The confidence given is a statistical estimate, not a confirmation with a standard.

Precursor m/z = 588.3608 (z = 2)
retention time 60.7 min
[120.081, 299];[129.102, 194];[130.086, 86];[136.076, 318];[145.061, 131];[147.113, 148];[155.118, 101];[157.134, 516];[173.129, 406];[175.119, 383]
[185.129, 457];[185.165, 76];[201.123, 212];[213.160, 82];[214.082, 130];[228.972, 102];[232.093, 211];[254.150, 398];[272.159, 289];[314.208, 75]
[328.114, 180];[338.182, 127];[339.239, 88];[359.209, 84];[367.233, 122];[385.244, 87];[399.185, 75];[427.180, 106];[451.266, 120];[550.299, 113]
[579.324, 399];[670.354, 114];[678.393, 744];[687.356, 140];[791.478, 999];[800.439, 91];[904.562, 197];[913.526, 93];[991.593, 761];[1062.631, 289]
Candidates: {"LASILVQLYR": "almost certain"}
Modifications: none; Chemical formula: C55H94N14O14; Mass error: -0.3 ppm; Bonds covered: 9 of 9; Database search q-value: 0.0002; Observed mass: 1174.707 Da; Order taken from the database: none
Ions assigned: 136.076 Imm-Y, 157.134 a2, 173.129 internal SI-28, 175.119 y1, 185.129 b2, 185.165 internal LV-28, 201.123 internal SI, 213.160 internal LV, 254.150 b3-18, 272.159 b3, 314.208 internal SIL, 338.182 y2, 367.233 b4-18, 385.244 b4, 451.266 y3, 579.324 y4, 678.393 y5, 791.478 y6, 904.562 y7, 991.593 y8, 1062.631 y9

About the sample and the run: The sample: organism: Metallosphaera javensis; material: whole cells; treatment: none (host monoculture). Peptides were produced with trypsin as the protease. Setup: Orbitrap Exploris 480, HCD.